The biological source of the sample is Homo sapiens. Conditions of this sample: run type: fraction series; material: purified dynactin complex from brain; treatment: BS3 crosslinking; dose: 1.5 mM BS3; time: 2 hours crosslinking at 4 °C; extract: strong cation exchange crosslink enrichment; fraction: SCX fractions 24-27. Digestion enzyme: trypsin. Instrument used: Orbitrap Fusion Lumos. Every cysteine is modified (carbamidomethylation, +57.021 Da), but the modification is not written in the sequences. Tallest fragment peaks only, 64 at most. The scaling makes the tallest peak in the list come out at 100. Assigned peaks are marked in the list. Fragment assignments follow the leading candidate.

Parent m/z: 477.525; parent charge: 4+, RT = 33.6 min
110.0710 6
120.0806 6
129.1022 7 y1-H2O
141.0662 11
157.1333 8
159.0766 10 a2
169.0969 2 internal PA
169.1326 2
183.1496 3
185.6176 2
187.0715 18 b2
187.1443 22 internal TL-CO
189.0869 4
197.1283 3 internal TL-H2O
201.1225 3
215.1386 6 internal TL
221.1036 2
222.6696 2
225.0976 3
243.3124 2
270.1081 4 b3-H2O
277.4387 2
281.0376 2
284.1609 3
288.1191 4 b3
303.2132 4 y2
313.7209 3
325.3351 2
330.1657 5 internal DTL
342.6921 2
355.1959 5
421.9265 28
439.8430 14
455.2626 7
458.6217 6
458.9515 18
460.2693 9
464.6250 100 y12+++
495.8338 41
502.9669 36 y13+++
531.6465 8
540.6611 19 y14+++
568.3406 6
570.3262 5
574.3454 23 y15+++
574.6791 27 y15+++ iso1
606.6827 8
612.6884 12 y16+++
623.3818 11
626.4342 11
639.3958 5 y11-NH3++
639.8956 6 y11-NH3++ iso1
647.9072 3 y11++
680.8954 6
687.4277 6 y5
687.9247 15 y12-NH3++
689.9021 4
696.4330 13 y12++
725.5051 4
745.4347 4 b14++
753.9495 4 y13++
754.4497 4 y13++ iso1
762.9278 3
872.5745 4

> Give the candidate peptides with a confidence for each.
ADTLDPALLRPGRLDRK - very strong

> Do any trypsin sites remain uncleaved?
n = 2; after R13 and R16.